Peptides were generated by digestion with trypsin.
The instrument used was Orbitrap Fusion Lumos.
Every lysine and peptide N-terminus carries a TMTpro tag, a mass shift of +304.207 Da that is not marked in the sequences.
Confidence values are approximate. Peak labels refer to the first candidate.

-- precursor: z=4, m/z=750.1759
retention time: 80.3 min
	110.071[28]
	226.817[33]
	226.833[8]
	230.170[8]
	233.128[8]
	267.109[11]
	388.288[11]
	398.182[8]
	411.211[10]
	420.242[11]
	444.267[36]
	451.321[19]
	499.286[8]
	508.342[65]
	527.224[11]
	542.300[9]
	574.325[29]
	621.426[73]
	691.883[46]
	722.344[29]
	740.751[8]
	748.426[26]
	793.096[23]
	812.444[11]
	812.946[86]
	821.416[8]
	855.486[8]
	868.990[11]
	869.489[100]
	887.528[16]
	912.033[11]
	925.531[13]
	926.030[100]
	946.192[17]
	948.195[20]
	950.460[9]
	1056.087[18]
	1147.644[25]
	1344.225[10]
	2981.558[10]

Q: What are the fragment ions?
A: 451.321 y1 +K; 508.342 y2 +G; 621.426 y3 +L; 887.528 y5 +HE; 444.267 y5^2; 1147.644 y7 +PY; 574.325 y7^2; 420.242 b1 +D; 722.344 b4 +MGN; 821.416 b5 +V; 950.460 b6 +E; 691.883 b7^2 +K; 748.426 b8^2 +I; 812.946 b9^2 +E; 869.489 b10^2 +L; 926.030 b11^2 +L; 1056.087 b13^2 +PY; 793.096 b15^3 +HE; 267.109 internal HE; 398.182 internal PYH; 527.224 internal PYHE; 110.071 imm H

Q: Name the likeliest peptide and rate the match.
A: DMGNVEKIELLPYHELGK
Certainty: 0.99